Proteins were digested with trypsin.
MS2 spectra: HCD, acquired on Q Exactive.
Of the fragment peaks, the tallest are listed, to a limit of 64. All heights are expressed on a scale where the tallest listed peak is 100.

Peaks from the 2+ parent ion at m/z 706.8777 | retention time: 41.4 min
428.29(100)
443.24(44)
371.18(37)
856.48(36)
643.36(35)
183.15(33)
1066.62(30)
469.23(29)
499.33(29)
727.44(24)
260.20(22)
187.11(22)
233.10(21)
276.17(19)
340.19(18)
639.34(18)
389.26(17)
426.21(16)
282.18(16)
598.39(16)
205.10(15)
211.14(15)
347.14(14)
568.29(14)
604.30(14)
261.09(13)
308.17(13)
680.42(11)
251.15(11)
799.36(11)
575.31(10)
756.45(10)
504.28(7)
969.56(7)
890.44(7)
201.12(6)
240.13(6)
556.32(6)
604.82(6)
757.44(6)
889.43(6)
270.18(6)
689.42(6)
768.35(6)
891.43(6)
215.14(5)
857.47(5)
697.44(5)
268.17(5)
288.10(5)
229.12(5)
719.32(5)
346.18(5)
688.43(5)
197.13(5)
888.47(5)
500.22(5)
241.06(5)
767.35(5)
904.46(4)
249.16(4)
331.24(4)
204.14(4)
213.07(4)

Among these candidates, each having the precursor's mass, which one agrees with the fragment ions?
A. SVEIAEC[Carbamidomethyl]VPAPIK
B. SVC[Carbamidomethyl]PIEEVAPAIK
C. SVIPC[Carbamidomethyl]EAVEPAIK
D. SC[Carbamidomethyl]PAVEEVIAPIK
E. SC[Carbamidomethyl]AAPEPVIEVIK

B, peptide SVC[Carbamidomethyl]PIEEVAPAIK. How many b and y ions match? 3 for A, 11 for B, 6 for C, 2 for D and 1 for E.

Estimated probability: 0.99
Peak annotations: 260.20 y2 +IK, 331.24 y3 +A, 428.29 y4 +P, 499.33 y5 +A, 598.39 y6 +V, 727.44 y7 +E, 856.48 y8 +E, 969.56 y9 +I, 1066.62 y10 +P, 187.11 b2 +SV, 347.14 b3 +C[Carbamidomethyl], 604.82 y11-18^2+, 240.13 int APA, 268.17 int VAP, 282.18 int PAI, 340.19 int PIE, 371.18 int C[Carbamidomethyl]PI, 469.23 int PIEE, 500.22 int C[Carbamidomethyl]PIE, 639.34 int PIEEVA